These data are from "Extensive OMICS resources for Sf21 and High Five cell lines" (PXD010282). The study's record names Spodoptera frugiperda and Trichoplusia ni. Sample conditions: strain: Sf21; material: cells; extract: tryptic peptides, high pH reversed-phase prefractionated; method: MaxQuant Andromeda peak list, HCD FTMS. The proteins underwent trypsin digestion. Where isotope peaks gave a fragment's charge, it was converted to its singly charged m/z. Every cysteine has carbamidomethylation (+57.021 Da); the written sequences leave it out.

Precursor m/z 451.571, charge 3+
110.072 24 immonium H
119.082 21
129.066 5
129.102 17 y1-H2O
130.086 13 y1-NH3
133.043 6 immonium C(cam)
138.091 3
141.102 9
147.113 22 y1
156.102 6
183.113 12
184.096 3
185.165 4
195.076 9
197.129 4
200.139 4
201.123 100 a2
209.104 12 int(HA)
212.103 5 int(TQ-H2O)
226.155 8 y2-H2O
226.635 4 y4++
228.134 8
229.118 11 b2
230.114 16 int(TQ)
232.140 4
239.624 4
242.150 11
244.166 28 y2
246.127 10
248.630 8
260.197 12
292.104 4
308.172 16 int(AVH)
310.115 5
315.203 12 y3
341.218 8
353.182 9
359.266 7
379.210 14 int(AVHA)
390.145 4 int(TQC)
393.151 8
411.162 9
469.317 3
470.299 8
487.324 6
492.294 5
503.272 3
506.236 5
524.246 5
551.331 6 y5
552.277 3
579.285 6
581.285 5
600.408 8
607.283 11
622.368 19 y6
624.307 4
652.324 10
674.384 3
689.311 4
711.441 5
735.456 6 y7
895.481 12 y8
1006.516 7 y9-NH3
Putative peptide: DLTQCIAVHAPK [99%]
Chemical formula: C58H97N17O18S; Theoretical neutral mass: 1351.6918 Da; Matched intensity: 56%; Bonds covered: 9 of 11; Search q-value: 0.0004; Neutral mass: 1351.691 Da; Order not shown by the fragments: D1-L2, T3-Q4